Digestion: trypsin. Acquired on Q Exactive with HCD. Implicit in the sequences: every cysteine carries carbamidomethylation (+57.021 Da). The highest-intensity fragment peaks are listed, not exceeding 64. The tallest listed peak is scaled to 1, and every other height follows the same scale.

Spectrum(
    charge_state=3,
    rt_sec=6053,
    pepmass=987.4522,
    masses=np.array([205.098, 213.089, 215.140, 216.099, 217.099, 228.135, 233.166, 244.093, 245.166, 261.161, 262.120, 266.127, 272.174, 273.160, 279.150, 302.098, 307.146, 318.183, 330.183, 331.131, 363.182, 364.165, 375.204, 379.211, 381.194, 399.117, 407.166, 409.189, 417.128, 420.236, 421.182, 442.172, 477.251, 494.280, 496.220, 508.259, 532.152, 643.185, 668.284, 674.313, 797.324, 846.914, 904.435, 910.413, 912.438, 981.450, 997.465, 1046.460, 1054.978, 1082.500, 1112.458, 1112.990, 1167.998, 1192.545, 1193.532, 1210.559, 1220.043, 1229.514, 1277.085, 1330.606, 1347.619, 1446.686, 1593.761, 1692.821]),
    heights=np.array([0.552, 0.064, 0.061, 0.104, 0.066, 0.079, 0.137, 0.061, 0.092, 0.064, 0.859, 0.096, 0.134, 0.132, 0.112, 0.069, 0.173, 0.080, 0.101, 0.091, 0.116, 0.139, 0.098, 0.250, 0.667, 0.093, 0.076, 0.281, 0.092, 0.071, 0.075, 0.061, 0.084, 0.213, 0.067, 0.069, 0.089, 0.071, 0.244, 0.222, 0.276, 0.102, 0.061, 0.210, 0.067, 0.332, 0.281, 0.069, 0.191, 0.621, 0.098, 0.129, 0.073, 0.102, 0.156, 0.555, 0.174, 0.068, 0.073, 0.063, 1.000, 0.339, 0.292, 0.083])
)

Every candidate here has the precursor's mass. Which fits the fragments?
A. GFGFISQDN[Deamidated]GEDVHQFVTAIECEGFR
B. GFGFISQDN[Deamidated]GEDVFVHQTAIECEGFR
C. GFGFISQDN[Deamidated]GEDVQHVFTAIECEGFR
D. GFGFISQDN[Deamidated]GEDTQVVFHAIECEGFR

B. In terms of matched b and y ions, the counts are 17 for A, 21 for B, 17 for C and 16 for D.

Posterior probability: 98%
Assignments: b2 = 205.098, int(SQ) = 216.099, int(FI-CO) = 233.166, int(QD) = 244.093, int(FI) = 261.161, b3 = 262.120, int(HQ) = 266.127, int(N[Deamidated]GE) = 302.098, int(GFI) = 318.183, y3 = 379.211, a4 = 381.194, b4 = 409.189, int(DN[Deamidated]GE) = 417.128, y4 = 508.259, y5 = 668.284, y11++ = 674.313, y6 = 797.324, y14++ = 846.914, y15++ = 904.435, y7 = 910.413, y8 = 981.450, y17++ = 997.465, y18-NH3++ = 1046.460, y18++ = 1054.978, y9 = 1082.500, y20-NH3++ = 1167.998, y10-H2O = 1192.545, y10-NH3 = 1193.532, y10 = 1210.559, y21++ = 1220.043, y11 = 1347.619, y12 = 1446.686, y13 = 1593.761, y14 = 1692.821